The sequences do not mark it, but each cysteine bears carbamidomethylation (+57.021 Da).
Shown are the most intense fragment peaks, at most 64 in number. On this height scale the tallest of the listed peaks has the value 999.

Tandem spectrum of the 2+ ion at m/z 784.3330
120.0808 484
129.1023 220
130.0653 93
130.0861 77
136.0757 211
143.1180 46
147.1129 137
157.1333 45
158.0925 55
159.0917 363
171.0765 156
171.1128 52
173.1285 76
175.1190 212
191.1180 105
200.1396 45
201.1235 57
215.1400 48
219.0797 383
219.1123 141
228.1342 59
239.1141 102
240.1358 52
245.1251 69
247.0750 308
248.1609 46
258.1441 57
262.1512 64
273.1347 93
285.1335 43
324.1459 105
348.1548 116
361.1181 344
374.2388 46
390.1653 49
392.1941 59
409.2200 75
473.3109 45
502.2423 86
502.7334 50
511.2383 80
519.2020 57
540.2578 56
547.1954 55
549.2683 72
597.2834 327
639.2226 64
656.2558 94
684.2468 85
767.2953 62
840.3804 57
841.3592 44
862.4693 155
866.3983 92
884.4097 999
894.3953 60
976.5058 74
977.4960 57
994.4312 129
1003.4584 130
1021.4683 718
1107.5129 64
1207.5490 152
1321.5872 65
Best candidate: DMNWHTWGMFSR
Reliability: almost certain
Modifications: none | Intensity explained: 63% | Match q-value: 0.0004 | Protein match: Maltase-glucoamylase (MGAM, A0A8V0XE23) | Residues whose order the peaks leave open: D1-M2, T6-W7
Peak annotations:
120.0808 484 imm F
129.1023 220 ?
130.0653 93 ?
130.0861 77 ?
136.0757 211 ?
143.1180 46 ?
147.1129 137 ?
157.1333 45 ?
158.0925 55 y1-17
159.0917 363 imm W
171.0765 156 ?
171.1128 52 ?
173.1285 76 ?
175.1190 212 y1
191.1180 105 ?
200.1396 45 ?
201.1235 57 ?
215.1400 48 ?
219.0797 383 a2
219.1123 141 ?
228.1342 59 ?
239.1141 102 HT internal
240.1358 52 ?
245.1251 69 y2-17
247.0750 308 b2
248.1609 46 ?
258.1441 57 ?
262.1512 64 y2
273.1347 93 ?
285.1335 43 ?
324.1459 105 WH internal
348.1548 116 ?
361.1181 344 b3
374.2388 46 ?
390.1653 49 ?
392.1941 59 y3-17
409.2200 75 y3
473.3109 45 ?
502.2423 86 ?
502.7334 50 ?
511.2383 80 y8(2+)
519.2020 57 a4
540.2578 56 y4
547.1954 55 b4
549.2683 72 ?
597.2834 327 y5
639.2226 64 ?
656.2558 94 ?
684.2468 85 ?
767.2953 62 b6-18
840.3804 57 ?
841.3592 44 ?
862.4693 155 ?
866.3983 92 y7-18
884.4097 999 y7
894.3953 60 ?
976.5058 74 ?
977.4960 57 ?
994.4312 129 ?
1003.4584 130 y8-18
1021.4683 718 y8
1107.5129 64 ?
1207.5490 152 y9
1321.5872 65 y10

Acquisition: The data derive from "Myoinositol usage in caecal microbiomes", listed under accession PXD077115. Biological source: Gallus gallus. The study asks how gut bacteria of laying hens use myo-inositol, using anaerobic enrichment cultures from ileal and caecal digesta of three hens grown in minimal medium without myo-inositol, with unlabelled myo-inositol or with 13C-labelled myo-inositol. Cultures were sampled over a 36 h time course for metaproteomics with protein stable-isotope probing and 13C-NMR metabolomics. Conditions of this sample: material: enrichment culture cell pellet from caecal digesta; treatment: 13C-labelled myo-inositol, 1 mM; dose: 1 mM; time: 8 hour incubation; medium: anaerobic minimal medium, 39 °C. Digestion: trypsin. Data were collected with HCD fragmentation on Q Exactive HF.